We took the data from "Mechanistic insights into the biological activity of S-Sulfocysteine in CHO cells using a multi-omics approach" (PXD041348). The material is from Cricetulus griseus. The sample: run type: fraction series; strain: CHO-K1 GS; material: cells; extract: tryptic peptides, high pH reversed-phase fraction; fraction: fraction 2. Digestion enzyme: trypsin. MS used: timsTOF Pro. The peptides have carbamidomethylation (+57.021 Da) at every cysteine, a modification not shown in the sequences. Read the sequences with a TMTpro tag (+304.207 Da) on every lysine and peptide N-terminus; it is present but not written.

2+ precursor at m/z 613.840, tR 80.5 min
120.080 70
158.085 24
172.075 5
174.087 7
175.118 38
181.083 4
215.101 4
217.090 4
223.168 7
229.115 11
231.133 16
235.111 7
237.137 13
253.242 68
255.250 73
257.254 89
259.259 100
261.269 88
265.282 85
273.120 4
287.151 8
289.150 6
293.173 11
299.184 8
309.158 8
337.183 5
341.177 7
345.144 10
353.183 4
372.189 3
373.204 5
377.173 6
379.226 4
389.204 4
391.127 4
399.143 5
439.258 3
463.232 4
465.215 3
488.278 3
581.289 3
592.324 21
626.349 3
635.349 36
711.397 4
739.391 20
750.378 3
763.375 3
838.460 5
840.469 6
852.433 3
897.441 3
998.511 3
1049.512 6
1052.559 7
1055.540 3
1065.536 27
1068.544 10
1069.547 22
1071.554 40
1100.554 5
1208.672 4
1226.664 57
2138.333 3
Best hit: ATDFVVDR [0.99]
Modifications: only the fixed ones
Chemical formula: C48[13C]7H88N12[15N]2O17
Calculated monoisotopic mass: 1225.6627 Da
Backbone bonds with an ion: 5 of 7
From protein: Isocitrate dehydrogenase [NADP] (Idh2, G3IHC0)
Residues: 181-188
Precursor neutral mass: 1225.665 Da
Order not fixed by the main ion series: A1-T2, V6-D7
Fragment matches: {"Imm-F": 120.080, "y1": 175.118, "y2-NH3": 273.120, "y3-NH3": 372.189, "y4": 488.278, "b3": 592.324, "y5": 635.349, "a4": 711.397, "b4": 739.391, "y6": 750.378, "b5": 838.460, "b7": 1052.559, "precursor": 1226.664}